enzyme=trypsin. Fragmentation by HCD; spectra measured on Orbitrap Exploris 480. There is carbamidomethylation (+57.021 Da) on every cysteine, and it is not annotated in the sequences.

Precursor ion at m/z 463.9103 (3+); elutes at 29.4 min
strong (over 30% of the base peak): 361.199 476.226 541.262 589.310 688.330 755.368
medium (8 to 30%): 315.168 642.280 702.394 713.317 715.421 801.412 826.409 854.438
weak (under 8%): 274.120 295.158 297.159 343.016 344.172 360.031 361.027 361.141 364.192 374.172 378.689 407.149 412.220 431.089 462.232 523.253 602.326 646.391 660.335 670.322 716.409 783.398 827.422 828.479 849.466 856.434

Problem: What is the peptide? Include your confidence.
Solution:
#1 KGEPEFLLDWR (confident)

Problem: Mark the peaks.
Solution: [(361.199, "y2"), (688.330, "b6"), (589.310, "y4"), (476.226, "y3"), (541.262, "b5"), (801.412, "b7"), (702.394, "y5"), (315.168, "b3"), (660.335, "a6"), (374.172, "internal PEF"), (412.220, "b4"), (344.172, "y2-17"), (849.466, "y6"), (670.322, "b6-18"), (523.253, "b5-18"), (295.158, "y4^2"), (297.159, "b3-18"), (783.398, "b7-18")]

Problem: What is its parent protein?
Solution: Fe-S cluster assembly protein SufB (sufB, A0A7Y4IHY9), residues 43 to 53 (not unique: other genes encoding it, 1).

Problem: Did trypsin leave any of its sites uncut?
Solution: Yes: after K1 (1 in all).

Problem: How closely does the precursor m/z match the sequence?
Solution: Computed m/z 463.9102, giving +0.2 ppm error.

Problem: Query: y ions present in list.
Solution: y2, y3, y4, y5 and y6.